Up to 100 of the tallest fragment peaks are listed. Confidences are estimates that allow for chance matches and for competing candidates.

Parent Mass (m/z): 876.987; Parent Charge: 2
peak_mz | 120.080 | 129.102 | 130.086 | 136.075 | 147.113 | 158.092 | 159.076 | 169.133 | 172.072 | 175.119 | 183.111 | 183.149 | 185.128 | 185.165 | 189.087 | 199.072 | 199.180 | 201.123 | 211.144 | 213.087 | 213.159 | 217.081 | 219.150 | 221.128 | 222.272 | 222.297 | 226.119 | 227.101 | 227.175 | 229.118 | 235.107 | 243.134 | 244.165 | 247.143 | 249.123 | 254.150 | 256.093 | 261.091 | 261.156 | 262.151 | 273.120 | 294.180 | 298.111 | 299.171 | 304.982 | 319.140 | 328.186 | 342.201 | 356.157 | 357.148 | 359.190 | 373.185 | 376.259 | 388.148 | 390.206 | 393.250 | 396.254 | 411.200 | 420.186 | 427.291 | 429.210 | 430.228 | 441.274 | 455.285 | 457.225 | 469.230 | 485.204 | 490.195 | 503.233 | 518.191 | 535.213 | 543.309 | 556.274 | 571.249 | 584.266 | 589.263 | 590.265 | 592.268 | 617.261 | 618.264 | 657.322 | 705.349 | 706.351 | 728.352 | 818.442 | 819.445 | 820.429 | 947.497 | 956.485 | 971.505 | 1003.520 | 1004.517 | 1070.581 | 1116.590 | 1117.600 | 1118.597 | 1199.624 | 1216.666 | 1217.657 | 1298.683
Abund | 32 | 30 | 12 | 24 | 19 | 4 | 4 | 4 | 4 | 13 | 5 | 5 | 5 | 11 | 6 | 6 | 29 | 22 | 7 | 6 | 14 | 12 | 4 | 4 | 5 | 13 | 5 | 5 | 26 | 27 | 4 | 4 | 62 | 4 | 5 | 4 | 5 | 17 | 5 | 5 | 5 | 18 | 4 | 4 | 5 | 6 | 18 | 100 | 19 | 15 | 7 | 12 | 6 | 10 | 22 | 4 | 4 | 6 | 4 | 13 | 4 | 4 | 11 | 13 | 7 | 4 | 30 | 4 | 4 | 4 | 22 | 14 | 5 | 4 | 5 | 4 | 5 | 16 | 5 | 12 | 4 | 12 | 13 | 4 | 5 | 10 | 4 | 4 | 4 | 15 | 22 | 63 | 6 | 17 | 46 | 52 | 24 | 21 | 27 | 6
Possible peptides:
1. LLDLVEVNNSILADPK (confident)
Modified residues: none; Chemical formula: C78H133N19O26; Monoisotopic mass: 1751.9669 Da; Matched intensity: 32%; Bond coverage: 11 of 15; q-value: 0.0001
Fragment ions: 147.11 y1; 244.17 y2; 359.19 y3; 430.23 y4; 543.31 y5; 971.51 y9; 1070.58 y10; 1199.62 y11; 1298.68 y12; 227.18 b2; 342.20 b3; 455.29 b4; 129.10 y1-H2O; 130.09 y1-NH3; 199.18 a2; 427.29 a4; 328.19 internal DLV; 429.21 internal NNSI; 457.23 internal DLVE

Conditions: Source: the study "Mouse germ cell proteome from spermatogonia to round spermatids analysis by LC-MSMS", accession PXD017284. Species: Mus musculus. The sample: material: male germ cells; fraction: fraction 3. Enzyme used for proteolysis: trypsin. Which instrument and fragmentation? Q Exactive HF and HCD.